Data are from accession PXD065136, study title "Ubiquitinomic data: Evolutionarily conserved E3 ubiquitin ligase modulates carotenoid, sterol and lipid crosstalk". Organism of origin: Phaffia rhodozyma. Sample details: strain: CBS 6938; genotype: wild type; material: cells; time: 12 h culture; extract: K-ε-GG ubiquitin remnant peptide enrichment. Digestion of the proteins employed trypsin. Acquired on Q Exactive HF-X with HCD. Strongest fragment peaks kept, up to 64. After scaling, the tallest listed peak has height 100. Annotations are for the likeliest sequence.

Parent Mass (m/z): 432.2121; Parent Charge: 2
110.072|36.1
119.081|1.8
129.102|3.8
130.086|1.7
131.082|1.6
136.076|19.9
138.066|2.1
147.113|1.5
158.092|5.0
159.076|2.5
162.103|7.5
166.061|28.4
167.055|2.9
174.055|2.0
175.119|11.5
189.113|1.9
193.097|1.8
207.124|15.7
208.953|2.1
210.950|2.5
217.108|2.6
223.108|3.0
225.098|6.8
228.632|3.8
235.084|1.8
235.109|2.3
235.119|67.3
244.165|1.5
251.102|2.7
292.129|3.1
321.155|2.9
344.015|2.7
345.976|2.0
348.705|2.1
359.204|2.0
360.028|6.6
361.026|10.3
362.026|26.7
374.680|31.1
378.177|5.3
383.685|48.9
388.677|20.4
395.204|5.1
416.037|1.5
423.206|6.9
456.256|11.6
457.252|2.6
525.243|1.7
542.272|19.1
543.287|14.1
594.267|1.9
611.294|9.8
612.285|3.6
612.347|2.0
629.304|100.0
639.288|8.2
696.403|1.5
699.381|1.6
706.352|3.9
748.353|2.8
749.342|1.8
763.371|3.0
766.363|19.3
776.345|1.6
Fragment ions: y1 = 175.119 | y3 = 395.204 | y4 = 542.272 | y5 = 629.304 | y6 = 766.363 | y6^2+ = 383.685 | b2 = 235.119 | y1-NH3 = 158.092 | y2-NH3 = 321.155 | y3-NH3 = 378.177 | y4-NH3 = 525.243 | y5-H2O = 611.294 | y6-H2O = 748.353 | y6-NH3 = 749.342 | y6-H2O^2+ = 374.680 | b2-H2O = 217.108 | a2 = 207.124 | p-H2O^2+ = 423.206 | internal-HS = 225.098 | internal-SF = 235.109 | internal-SFG = 292.129 | imm(H) = 110.072 | imm(Y) = 136.076
Assignment: PHSFGYR
Chance of being right: 99%
Other candidates: none
PTMs: none
Elemental formula: C40H54N12O10
Monoisotopic mass: 862.4086 Da
Precursor error: +1.2 ppm
Observed mass: 862.410 Da